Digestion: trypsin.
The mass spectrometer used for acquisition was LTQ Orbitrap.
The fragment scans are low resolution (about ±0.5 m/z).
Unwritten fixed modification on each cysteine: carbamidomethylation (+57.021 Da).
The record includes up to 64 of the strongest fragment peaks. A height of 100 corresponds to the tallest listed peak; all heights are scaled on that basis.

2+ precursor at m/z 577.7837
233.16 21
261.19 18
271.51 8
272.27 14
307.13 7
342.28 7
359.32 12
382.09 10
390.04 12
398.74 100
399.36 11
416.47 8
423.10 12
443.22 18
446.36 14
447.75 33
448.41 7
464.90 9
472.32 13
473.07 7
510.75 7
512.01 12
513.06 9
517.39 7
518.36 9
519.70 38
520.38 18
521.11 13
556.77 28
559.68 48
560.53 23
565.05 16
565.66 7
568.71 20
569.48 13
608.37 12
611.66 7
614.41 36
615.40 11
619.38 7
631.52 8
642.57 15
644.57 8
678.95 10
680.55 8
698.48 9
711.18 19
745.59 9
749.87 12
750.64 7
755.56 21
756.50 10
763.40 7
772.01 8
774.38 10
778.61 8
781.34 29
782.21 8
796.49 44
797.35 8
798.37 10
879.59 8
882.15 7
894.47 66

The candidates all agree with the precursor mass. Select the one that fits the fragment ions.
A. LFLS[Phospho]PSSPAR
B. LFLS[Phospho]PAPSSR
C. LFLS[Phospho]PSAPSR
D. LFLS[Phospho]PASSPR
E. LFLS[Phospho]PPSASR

Option: D; peptide: LFLS[Phospho]PASSPR. Tally of matched b and y ions: 7 for A, 8 for B, 9 for C, 11 for D and 7 for E.

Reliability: 99%
Explained peaks: y2 at 272.27, y3 at 359.32, y4 at 446.36, y5 at 517.39, y6 at 614.41, y7 at 781.34, y8 at 894.47, y8^2+ at 447.75, b2 at 261.19, y7-18 at 763.40, y8-98^2+ at 398.74, b7-98 at 698.48, a2 at 233.16, b7 or y8-98 at 796.49, y6 13C at 615.40, y7 13C at 782.21